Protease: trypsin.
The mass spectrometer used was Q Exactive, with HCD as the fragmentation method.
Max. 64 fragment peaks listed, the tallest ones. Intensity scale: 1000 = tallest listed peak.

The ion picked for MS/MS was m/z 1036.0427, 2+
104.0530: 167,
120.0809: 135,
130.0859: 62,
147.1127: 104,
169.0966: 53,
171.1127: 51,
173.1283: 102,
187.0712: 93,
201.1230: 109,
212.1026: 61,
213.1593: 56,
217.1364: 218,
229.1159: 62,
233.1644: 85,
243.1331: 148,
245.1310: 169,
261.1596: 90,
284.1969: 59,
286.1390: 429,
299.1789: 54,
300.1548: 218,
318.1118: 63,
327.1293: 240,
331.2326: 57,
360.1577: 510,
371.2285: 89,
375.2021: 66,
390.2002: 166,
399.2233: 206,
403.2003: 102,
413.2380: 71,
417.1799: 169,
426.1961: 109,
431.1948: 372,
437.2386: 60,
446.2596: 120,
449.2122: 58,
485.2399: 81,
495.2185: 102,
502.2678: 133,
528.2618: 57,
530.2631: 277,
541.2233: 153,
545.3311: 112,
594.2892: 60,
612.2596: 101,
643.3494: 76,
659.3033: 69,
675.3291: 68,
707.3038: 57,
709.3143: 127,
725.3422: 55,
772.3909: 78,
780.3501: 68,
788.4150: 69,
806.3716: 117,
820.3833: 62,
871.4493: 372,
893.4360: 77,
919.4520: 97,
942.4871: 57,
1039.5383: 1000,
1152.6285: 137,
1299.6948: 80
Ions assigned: 147.1127 [y1 +K] | 331.2326 [y3 +AI] | 446.2596 [y4 +D] | 545.3311 [y5 +V] | 871.4493 [y8 +PND] | 942.4871 [y9 +A] | 1039.5383 [y10 +P] | 1152.6285 [y11 +L] | 1299.6948 [y12 +F] | 245.1310 [b2 +ML] | 360.1577 [b3 +D] | 431.1948 [b4 +A] | 530.2631 [b5 +V] | 643.3494 [b6 +I] | 772.3909 [b7 +E] | 919.4520 [b8 +F] | 130.0859 [y1-NH3] | 217.1364 [a2] | 403.2003 [a4] | 502.2678 [a5] | 169.0966 [int PA] | 171.1127 [int AV] | 187.0712 [int DA] | 201.1230 [int LD-CO] | 212.1026 [int PN] | 213.1593 [int VI] | 229.1159 [int LD] | 233.1644 [int FL-CO] | 243.1331 [int IE] | 261.1596 [int FL] | 284.1969 [int AVI] | 286.1390 [int DAV] | 300.1548 [int LDA] | 327.1293 [int PND] | 390.2002 [int IEF] | 399.2233 [int LDAV] | 413.2380 [int AVIE] | 426.1961 [int PNDV] | 495.2185 [int PAPND] | 541.2233 [int PNDVD] | 594.2892 [int PAPNDV] | 612.2596 [int PNDVDA] | 104.0530 [imm. M] | 120.0809 [imm. F]
Assignment: MLDAVIEFLPAPNDVDAIK [99%]
Calculated monoisotopic mass: 2070.0707 Da | Explained intensity: 82% | Backbone bonds with an ion: 14 of 18 | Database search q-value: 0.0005 | Measured neutral mass: 2070.071 Da | Order not fixed by the main ion series: M1-L2, P12-D14, A17-I18